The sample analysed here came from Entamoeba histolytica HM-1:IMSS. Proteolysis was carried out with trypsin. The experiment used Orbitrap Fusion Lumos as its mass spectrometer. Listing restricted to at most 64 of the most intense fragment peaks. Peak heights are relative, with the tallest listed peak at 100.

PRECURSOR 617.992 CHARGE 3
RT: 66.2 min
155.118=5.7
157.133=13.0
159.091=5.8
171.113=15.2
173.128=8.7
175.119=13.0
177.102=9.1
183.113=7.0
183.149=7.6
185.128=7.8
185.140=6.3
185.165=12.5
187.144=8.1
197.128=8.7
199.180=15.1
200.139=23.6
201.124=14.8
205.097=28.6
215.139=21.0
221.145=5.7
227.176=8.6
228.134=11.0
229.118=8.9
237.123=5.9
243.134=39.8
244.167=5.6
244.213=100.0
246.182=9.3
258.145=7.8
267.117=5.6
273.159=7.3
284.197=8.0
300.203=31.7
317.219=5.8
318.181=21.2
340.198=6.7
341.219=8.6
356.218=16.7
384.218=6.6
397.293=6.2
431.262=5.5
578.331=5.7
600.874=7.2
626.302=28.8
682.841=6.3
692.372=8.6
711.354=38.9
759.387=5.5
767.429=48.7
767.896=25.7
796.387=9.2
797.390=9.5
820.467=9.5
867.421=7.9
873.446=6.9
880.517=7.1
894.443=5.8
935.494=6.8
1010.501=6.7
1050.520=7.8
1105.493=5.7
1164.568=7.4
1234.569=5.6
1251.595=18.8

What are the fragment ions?
m/z 246.182: y2 +VK
m/z 317.219: y3 +A
m/z 578.331: y5 +FN
m/z 692.372: y6 +N
m/z 820.467: y7 +K
m/z 935.494: y8 +D
m/z 1050.520: y9 +D
m/z 1164.568: y10 +N
m/z 1251.595: y11 +S
m/z 626.302: y11 2+
m/z 682.841: y12 2+ +I
m/z 767.896: y14 2+ +LG
m/z 205.097: b2 +FG
m/z 318.181: b3 +I
m/z 431.262: b4 +L
m/z 711.354: b13 2+
m/z 1234.569: y11-NH3
m/z 177.102: a2
m/z 258.145: internal GIS
m/z 284.197: internal GIL
m/z 341.219: internal GILG

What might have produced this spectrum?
{"FGILGISNDDKNFNAVK": "99%"}

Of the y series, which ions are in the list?
y2, y3, y5, y6, y7, y8, y9, y10, y11, y12 and y14.

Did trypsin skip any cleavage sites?
Cleavage was missed after K11, for a total of 1.

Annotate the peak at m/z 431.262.
The identity of the m/z 431.262 peak is b4: the first 4 residues (FGIL), charge 1+.

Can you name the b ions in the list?
b2, b3, b4 and b13.